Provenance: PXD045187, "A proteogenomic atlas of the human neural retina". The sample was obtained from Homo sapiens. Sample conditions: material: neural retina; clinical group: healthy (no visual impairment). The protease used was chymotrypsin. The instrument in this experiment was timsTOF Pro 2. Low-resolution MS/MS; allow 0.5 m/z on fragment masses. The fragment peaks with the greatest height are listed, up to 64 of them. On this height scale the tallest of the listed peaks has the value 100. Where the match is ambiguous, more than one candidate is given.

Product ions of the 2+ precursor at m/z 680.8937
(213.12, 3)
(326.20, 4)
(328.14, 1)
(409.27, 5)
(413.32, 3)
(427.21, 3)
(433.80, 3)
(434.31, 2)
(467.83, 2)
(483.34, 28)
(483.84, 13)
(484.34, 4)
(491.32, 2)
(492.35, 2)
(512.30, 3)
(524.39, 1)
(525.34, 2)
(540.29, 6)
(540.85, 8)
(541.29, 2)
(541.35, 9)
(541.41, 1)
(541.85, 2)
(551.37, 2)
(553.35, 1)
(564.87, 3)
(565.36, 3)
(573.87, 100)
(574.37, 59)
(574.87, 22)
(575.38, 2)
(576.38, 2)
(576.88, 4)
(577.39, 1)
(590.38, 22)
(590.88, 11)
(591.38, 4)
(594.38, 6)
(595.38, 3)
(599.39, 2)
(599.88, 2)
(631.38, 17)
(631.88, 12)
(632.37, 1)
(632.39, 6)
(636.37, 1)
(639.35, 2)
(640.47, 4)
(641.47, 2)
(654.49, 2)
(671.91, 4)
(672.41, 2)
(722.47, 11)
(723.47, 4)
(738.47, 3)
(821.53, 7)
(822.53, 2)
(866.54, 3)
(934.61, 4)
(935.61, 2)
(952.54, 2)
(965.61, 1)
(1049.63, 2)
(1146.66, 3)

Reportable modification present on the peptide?
None.

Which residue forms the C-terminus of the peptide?
Y, tyrosine.

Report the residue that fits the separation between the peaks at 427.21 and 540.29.
The separation is 113.08, consistent with leucine or isoleucine (L/I) at residue mass 113.08.

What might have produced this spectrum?
1) VDPDLVKGKKVY | 0.99

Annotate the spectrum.
mz,ion
594.38,y5
722.47,y6 +K
821.53,y7 +V
1146.66,y10 +PDL
573.87,y10++
631.38,y11++ +D
427.21,b4
540.29,b5 +L
639.35,b6 +V
952.54,b9 +KGK
590.38,b11++ +KV
512.30,a5
671.91,prec-H2O++
595.38,y5 iso1
723.47,y6 iso1
822.53,y7 iso1